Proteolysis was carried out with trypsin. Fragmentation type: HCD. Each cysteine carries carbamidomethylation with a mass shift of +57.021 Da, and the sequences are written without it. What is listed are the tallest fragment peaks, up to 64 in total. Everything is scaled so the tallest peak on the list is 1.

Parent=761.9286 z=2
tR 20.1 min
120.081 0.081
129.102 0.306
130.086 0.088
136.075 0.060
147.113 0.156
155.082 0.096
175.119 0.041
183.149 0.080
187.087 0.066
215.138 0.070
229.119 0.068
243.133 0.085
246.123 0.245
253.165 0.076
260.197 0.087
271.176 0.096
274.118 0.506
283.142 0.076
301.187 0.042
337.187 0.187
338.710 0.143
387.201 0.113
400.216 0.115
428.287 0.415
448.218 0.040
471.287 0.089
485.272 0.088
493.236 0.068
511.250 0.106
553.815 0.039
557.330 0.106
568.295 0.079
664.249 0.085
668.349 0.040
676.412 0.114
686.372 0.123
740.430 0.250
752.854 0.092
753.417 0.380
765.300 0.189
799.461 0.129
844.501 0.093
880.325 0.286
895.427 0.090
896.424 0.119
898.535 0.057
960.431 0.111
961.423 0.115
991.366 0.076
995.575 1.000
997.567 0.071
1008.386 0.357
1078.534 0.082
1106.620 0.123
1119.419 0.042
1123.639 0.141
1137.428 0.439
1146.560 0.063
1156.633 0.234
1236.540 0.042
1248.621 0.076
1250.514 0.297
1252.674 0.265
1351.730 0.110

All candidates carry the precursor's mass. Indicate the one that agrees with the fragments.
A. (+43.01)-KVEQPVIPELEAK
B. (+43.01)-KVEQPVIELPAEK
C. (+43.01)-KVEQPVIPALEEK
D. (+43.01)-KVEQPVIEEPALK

Option D. Match counts for b and y ions: 10 for A, 11 for B, 10 for C and 13 for D.

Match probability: 0.98
Peak labels: 147.113: y1 | 260.197: y2 | 428.287: y4 | 557.330: y5 | 686.372: y6 | 799.461: y7 | 898.535: y8 | 995.575: y9 | 1123.639: y10 | 1252.674: y11 | 1351.730: y12 | 271.176: b2 | 400.216: b3 | 129.102: y1-H2O | 130.086: y1-NH3 | 1106.620: y10-NH3 | 553.815: y10-NH3²⁺ | 253.165: b2-H2O | 511.250: b4-NH3 | 1078.534: b9-NH3 | 753.417: p-NH3²⁺ | 568.295: PVIEE internal